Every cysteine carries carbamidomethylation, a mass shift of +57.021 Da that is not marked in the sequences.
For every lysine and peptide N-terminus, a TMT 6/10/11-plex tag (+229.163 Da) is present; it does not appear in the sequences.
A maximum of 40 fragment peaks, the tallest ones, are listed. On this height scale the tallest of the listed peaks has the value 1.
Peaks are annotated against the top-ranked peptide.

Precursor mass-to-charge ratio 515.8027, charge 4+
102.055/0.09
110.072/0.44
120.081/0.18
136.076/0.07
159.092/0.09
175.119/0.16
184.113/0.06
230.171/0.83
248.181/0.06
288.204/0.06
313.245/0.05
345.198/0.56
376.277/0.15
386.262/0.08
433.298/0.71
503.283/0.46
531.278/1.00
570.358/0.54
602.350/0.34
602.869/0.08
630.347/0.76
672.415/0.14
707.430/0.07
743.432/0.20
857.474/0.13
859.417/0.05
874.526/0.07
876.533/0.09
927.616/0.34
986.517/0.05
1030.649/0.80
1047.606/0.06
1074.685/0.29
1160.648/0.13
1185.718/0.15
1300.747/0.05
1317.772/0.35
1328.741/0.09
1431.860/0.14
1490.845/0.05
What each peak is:
102.055  imm. E
110.072  imm. H
120.081  imm. F
159.092  imm. W
230.171  intact tag
345.198  b1
376.277  y1
433.298  y2
503.283  a2
531.278  b2
570.358  y3
602.350  a3
630.347  b3
743.432  b4
857.474  b5
927.616  y4
986.517  b6
1074.685  y5
1185.718  y6-18
1300.747  y7-17
1317.772  y7
1490.845  b8
ID: DWVLNEFKHGK (prob. 99%)
Modifications: only the fixed ones
Monoisotopic mass: 2059.1823 Da
Share of listed intensity explained: 77%
Cleavages seen: 10 of 10
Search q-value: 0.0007
Protein's organism: Homo sapiens
Residues whose order the peaks leave open: none

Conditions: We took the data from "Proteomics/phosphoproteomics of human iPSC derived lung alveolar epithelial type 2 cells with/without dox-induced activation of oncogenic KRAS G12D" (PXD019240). The sample originates from Homo sapiens. The sample: strain: iPSC line with NKX2-1 GFP and SFTPC tdTomato reporters; material: iPSC-derived alveolar epithelial type 2 cells; genotype: doxycycline-inducible KRAS G12D in AAVS1; extract: whole proteome; tmt mix: doxycycline vs vehicle. Digestion enzyme: trypsin. Acquired on Q Exactive HF-X. Peaks come from MaxQuant's processed lists, in which most multiply charged fragments are given as 1+.